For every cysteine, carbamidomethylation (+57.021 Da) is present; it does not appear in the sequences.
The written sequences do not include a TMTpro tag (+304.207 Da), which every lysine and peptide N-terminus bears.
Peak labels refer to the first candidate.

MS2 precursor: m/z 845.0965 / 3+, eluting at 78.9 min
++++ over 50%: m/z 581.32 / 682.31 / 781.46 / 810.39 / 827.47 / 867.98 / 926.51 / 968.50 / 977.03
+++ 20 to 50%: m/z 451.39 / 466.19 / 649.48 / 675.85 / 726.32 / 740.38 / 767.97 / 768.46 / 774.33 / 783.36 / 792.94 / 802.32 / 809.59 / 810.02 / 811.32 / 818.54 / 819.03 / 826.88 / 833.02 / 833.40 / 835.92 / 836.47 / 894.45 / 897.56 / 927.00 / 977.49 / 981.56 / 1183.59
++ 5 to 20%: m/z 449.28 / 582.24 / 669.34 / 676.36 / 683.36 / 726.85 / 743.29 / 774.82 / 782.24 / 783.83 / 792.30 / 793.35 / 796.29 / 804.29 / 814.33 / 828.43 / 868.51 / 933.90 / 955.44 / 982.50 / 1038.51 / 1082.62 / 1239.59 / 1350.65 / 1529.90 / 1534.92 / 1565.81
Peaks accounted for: [(968.50, "b7"), (926.51, "b16(2+)"), (682.31, "y5"), (781.46, "y6"), (977.03, "b17(2+)"), (581.32, "y4"), (867.98, "b15-H2O(2+)"), (767.97, "b13-H2O(2+)"), (675.85, "b11(2+)"), (897.56, "b6"), (981.56, "y8"), (783.36, "y14(2+)"), (819.03, "y15(2+)"), (894.45, "y7"), (466.19, "y3"), (1183.59, "y10"), (768.46, "b5"), (582.24, "y4 M+1"), (1082.62, "y9"), (669.34, "b4"), (683.36, "y5 M+1"), (1350.65, "b11"), (982.50, "y8 M+1"), (1565.81, "y14"), (449.28, "b2 or y3-NH3")]
Rank 1: GSYGVEAPDGLTTSLVTDYQR
Assignment confidence: 0.99
PTMs: only the fixed ones
Molecular formula: C104[13C]7H174N26[15N]2O39
Error: +0.3 ppm
Matched intensity: 51%
Cleavages seen: 12 of 20
Source protein: VTC domain-containing protein (KY5_4274, A0A291QCE4)
Protein's organism: Streptomyces formicae
Measured neutral mass: 2532.268 Da
Order taken from the database: G1-G4, P8-L11, Y19-R21

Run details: Sample from Streptomyces formicae. Recorded for this sample: material: whole-cell biomass; medium: SFM agar; time: 5 days growth. The peptides come from proteins digested with trypsin. Note that the data were acquired on Orbitrap Eclipse with CID fragmentation. Fragment m/z values are accurate only to about 0.5.